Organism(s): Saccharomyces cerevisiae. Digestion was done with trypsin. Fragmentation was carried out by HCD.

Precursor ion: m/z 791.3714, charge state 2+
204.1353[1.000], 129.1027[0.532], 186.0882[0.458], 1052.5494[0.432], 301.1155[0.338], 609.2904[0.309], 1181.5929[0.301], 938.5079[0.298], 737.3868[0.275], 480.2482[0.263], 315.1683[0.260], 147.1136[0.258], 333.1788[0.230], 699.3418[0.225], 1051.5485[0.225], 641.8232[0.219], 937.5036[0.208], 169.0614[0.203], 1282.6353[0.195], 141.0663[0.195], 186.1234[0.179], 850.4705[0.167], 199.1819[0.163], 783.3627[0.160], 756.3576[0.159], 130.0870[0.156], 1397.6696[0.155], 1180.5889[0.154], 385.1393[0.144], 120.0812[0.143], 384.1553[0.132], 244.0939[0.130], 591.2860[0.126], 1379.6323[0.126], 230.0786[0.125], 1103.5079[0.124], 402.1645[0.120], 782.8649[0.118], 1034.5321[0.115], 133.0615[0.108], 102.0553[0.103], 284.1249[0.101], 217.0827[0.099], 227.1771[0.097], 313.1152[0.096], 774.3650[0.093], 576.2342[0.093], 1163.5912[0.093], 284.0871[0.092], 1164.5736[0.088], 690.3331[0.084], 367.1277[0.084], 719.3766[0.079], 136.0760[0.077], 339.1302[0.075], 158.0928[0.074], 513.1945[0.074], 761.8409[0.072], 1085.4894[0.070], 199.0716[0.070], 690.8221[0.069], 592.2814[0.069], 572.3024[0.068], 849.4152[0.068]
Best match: ANDTENSIKEFEGK (45%) / ANDTENSLKEFEGK (45%)
Ion assignments (top candidate): y1 = 147.1136 | y2 = 204.1353 | y3 = 333.1788 | y4 = 480.2482 | y5 = 609.2904 | y6 = 737.3868 | y7 = 850.4705 | y8 = 937.5036 | y9 = 1051.5485 | y10 = 1180.5889 | b2 = 186.0882 | b3 = 301.1155 | b4 = 402.1645 | y1-H2O = 129.1027 | y1-NH3 = 130.0870 | y2-H2O = 186.1234 | y3-H2O = 315.1683 | y5-H2O = 591.2860 | y6-H2O = 719.3766 | y12-NH3 = 1379.6323 | b2-NH3 = 169.0614 | b3-NH3 = 284.0871 | b4-H2O = 384.1553 | b4-NH3 = 385.1393 | b5-H2O = 513.1945 | b10-NH3 = 1085.4894 | a2 = 158.0928 | precursor-NH3++ = 782.8649 | DT-H2O internal = 199.0716 | DT internal = 217.0827 | ND internal = 230.0786 | EN internal = 244.0939 | imm. E = 102.0553 | imm. F = 120.0812 | precursor-NH3++ M+1 = 783.3627